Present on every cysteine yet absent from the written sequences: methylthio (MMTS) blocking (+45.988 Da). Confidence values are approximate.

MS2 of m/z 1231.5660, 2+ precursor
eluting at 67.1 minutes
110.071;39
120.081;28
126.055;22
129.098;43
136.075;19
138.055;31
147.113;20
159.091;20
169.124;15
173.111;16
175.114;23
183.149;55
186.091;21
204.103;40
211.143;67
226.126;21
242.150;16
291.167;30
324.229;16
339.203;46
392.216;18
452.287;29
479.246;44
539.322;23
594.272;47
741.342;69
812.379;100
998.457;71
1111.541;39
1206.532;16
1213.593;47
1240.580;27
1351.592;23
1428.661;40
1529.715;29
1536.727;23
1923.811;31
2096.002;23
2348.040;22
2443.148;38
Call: LPIQSGSCTTSTELWAFDSTSGK
Posterior probability: 99%
Formula: C105H164N26O38S2
Calculated mass: 2461.1141 Da
Bonds covered: 16 of 22
Peak labels: 120.081 is imm F; 147.113 is y1; 159.091 is imm W; 183.149 is a2; 211.143 is b2; 242.150 is internal-IQ; 291.167 is y3; 324.229 is b3; 339.203 is internal-PIQ; 392.216 is y4; 452.287 is b4; 479.246 is y5; 539.322 is b5; 594.272 is y6; 741.342 is y7; 812.379 is y8; 998.457 is y9; 1111.541 is y10; 1240.580 is y11; 1351.592 is b13; 1428.661 is y13; 1529.715 is y14; 1923.811 is y18

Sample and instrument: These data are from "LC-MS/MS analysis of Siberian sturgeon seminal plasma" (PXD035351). The sample was sourced from Acipenser baerii. Recorded for this sample: material: seminal plasma; treatment: LH-RH injection. The digestion used trypsin. Instrument for these spectra: Orbitrap Exploris 480.